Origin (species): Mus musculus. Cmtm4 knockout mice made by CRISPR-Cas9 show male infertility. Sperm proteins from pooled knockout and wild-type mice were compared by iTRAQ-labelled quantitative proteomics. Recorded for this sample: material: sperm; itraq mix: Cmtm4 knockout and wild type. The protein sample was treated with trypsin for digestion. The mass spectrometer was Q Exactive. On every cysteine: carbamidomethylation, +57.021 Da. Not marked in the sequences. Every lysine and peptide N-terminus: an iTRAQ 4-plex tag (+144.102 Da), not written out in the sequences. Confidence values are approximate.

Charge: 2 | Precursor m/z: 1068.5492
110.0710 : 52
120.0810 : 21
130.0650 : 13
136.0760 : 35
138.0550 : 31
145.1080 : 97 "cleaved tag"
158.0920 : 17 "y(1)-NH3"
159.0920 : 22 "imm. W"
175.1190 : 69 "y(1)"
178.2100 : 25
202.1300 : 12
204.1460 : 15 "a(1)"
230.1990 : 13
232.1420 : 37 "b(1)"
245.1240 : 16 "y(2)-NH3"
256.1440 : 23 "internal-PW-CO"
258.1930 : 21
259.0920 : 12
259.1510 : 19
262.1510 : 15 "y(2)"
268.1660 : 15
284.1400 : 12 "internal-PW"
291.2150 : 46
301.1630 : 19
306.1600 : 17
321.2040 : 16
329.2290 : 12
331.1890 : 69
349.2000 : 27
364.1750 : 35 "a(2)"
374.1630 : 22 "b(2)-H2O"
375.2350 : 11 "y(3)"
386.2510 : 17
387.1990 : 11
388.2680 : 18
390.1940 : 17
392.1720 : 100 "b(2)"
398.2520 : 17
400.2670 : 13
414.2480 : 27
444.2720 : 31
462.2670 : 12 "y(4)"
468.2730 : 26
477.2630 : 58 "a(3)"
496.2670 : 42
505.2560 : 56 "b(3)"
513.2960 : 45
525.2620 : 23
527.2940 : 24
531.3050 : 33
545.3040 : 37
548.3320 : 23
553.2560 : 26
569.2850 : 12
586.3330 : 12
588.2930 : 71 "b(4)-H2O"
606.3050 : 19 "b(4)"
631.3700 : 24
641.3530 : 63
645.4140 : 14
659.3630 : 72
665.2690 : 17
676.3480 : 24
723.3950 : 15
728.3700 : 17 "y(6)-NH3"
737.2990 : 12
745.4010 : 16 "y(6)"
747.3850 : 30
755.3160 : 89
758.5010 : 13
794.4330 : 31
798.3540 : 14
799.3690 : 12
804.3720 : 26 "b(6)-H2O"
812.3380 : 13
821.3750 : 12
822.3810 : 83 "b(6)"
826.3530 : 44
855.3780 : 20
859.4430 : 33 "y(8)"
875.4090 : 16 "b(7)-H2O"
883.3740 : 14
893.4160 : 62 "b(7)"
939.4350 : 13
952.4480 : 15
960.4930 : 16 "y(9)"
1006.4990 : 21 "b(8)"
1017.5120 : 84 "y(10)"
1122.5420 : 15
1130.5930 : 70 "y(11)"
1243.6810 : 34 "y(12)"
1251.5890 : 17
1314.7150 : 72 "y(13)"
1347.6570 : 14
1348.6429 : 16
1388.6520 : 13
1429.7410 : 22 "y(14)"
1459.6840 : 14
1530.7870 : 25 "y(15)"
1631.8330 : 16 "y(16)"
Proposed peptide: SCLTTDALLGTGGPWSISR (confident)
Modified residues: only the fixed ones
Elemental formula: C89[13C]3H150N25[15N]O30S
Calculated monoisotopic mass: 2135.0803 Da
Precursor mass error: +1.7 ppm
Matched intensity: 46%
Bonds covered: 16 of 18
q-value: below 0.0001
Protein: IQ domain-containing protein N (Iqcn, A0A1D5RMD1)